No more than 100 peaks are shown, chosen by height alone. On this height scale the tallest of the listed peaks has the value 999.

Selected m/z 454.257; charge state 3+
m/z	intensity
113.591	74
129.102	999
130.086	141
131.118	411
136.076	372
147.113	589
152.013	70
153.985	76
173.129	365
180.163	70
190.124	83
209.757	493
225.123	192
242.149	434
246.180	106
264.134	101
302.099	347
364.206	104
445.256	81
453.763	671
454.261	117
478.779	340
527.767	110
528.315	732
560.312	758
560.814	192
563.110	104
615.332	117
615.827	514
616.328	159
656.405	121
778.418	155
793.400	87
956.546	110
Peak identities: [(147.113, "y1 +K"), (246.180, "y2 +V"), (528.315, "y5 +PAN"), (656.405, "y6 +K"), (956.546, "y10"), (478.779, "y10++"), (560.312, "y11++ +Y"), (242.149, "b2 +IQ"), (129.102, "y1-H2O"), (130.086, "y1-NH3"), (615.332, "y12-H2O++"), (615.827, "y12-NH3++"), (225.123, "b2-NH3"), (454.261, "p+++"), (136.076, "Imm-Y"), (560.814, "y11++ M+1"), (616.328, "y12-NH3++ M+1")]
Sequences that fit:
#1 IQYGGSVKPANVK: 99%
Modifications: none
Formula: C61H101N17O18
Matched intensity: 64%
Backbone bonds with an ion: 6 of 12
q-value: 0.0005
Observed mass: 1359.749 Da

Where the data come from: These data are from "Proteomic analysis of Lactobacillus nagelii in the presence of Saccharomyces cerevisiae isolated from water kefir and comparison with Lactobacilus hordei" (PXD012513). Label-free proteomics of water kefir lactic acid bacteria (Lactobacillus nagelii and Lactobacillus hordei) grown alone or in co-culture with Saccharomyces cerevisiae, to predict metabolic exchange between bacteria and yeast. Cultures were grown in water kefir medium for 10 h in triplicate; this dataset holds a single-culture L. hordei run. The sample: organism: Liquorilactobacillus hordei; strain: TMW 1.1822; material: whole culture cells; treatment: none (single culture); time: 10 hour; medium: water kefir medium. Enzyme: trypsin. How were the spectra acquired? On Q Exactive HF, using HCD.